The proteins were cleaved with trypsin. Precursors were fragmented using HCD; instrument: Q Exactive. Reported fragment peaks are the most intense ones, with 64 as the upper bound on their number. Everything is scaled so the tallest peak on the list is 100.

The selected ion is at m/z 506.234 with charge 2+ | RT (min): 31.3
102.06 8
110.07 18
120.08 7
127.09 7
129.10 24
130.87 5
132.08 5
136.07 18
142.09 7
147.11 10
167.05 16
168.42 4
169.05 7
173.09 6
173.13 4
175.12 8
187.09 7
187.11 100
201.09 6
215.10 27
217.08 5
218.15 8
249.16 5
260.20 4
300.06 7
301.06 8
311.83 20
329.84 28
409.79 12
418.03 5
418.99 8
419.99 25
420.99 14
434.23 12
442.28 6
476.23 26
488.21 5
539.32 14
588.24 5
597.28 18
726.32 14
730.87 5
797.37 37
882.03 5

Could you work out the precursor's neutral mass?
Subtract 1.00728 from the m/z and multiply the result by 2: 1010.453 Da.

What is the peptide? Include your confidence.
DVAEYSEAK
Assignment confidence: 0.99
Lower-ranked matches: -

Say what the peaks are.
- 147.11: y1
- 218.15: y2
- 434.23: y4
- 597.28: y5
- 726.32: y6
- 797.37: y7
- 215.10: b2
- 129.10: y1-H2O
- 187.11: a2
- 173.09: internal AE-CO
- 201.09: internal AE
- 217.08: internal SE
- 102.06: immonium E
- 136.07: immonium Y